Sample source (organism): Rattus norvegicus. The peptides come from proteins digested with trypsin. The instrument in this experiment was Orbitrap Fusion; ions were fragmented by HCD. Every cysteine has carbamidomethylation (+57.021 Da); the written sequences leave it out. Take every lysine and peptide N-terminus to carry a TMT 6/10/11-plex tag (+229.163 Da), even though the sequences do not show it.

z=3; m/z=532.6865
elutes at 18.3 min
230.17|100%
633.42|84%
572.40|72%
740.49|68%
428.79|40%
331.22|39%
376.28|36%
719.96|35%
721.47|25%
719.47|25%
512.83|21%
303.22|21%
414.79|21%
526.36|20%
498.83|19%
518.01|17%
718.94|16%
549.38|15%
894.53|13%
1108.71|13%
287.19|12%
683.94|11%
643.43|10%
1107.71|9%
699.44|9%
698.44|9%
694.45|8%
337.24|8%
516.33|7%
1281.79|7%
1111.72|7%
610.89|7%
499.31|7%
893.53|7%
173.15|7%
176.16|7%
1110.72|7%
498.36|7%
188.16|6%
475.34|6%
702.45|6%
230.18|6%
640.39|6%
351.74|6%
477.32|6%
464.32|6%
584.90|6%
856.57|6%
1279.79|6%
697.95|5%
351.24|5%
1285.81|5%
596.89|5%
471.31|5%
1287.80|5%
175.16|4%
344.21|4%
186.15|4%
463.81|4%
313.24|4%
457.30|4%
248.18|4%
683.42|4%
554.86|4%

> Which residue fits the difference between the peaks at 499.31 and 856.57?
The step is 357.26; lysine (K) with a TMT 6/10/11-plex tag has residue mass 357.26 and matches it.

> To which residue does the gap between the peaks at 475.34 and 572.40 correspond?
Taking the difference yields 97.06, in agreement with proline (P), residue mass 97.05.

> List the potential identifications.
1) TPAKPAPVK [confident, 99%]

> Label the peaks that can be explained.
376.28 is y1+ | 475.34 is y2+ | 572.40 is y3+ | 643.43 is y4+ | 740.49 is y5+ | 549.38 is y6++ | 584.90 is y7++ | 633.42 is y8++ | 331.22 is b1+ | 499.31 is b3+ | 856.57 is b4+ | 428.79 is b4++ | 512.83 is b6++ | 610.89 is b8++ | 303.22 is a1+ | 471.31 is a3+ | 526.36 is internal-PAK | 694.45 is internal-PAKPA | 230.17 is cleaved tag

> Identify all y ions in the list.
y1, y2, y3, y4, y5, y6, y7 and y8.

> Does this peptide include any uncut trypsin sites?
It has none.

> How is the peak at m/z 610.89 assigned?
Identity of m/z 610.89: b8++ - the first 8 residues (TPAKPAPV), charge 2+.